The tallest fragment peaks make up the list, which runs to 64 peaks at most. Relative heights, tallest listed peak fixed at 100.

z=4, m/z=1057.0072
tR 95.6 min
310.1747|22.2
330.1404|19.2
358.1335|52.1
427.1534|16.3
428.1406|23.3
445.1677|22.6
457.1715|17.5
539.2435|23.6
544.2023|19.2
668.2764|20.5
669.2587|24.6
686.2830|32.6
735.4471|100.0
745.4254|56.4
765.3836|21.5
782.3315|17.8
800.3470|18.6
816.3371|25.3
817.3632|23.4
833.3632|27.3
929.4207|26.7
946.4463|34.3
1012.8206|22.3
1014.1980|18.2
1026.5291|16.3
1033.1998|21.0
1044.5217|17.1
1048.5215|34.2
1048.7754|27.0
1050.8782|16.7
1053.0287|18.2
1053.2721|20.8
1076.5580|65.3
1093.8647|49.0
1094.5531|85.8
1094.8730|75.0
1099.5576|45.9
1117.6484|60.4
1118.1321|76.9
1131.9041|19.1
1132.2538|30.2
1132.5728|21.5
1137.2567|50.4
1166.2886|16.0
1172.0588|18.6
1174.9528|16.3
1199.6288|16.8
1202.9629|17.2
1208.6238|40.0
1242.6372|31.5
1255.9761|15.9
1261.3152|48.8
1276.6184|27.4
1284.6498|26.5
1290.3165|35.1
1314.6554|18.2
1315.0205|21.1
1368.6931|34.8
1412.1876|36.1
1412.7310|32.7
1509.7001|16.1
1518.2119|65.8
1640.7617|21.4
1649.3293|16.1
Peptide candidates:
1) ELENAEFIPM[+15.9949]PDSPSPLSAAFSESEKDTLPYEELQGLK: low, 60%
2) something unlisted: low, 40%
Peak identities:
1076.56 y9
1276.62 y23(2+)
1368.69 y25(2+)
1412.19 y26(2+)
1518.21 y28(2+)
1093.86 y30(3+)
686.28 b6
833.36 b7
946.45 b8
1048.52 y18-NH3(2+)
539.24 b5-H2O
668.28 b6-H2O
669.26 b6-NH3
816.34 b7-NH3
929.42 b8-NH3
1509.70 b28-H2O(2+)
457.17 int. PM[+15.9949]PD
544.20 int. PM[+15.9949]PDS

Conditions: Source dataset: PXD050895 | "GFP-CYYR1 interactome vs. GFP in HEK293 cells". organism=Homo sapiens. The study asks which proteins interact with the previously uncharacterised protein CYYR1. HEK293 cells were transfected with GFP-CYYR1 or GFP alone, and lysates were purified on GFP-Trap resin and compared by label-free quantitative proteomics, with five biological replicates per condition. The sample: strain: HEK293; material: cell lysate; extract: GFP-Trap affinity pull-down. Digestion protease: trypsin. Spectra were recorded on Q Exactive HF-X using HCD fragmentation.